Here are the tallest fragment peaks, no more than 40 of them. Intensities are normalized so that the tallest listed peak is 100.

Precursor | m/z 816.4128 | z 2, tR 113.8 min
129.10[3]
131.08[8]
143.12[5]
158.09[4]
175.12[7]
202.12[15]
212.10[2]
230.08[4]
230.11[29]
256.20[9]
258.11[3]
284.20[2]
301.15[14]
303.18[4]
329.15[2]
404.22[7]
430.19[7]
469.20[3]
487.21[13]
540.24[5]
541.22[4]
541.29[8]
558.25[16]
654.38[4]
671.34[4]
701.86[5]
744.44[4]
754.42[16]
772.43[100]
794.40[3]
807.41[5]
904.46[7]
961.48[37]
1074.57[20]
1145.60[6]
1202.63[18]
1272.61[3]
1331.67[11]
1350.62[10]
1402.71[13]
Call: (cam)-TAAEGAIGSYIHTGAR (prob. 50%); alternatively other (prob. 50%)
Precursor neutral mass: 1630.811 Da
Marked peaks: a1 (131.08); y1-17 (158.09); y1 (175.12); a2 (202.12); b2-18 (212.10); b2 (230.11); int AEG (258.11); b3 (301.15); y3 (303.18); int AAEG (329.15); y4 (404.22); b4 (430.19); b5-18 (469.20); b5 (487.21); b6-18 (540.24); b6 (558.25); b7 (671.34); y14^2 (701.86); parent-18^2 (807.41); y8 (904.46); y9 (961.48); y10 (1074.57); y11 (1145.60); y12 (1202.63); y13 (1331.67); y14 (1402.71)

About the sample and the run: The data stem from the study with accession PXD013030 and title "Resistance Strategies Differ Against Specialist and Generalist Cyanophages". Sample details: organism: Synechococcus; treatment: cyanophage infection. The digesting enzyme was trypsin. MS/MS on Q Exactive, fragmentation by HCD.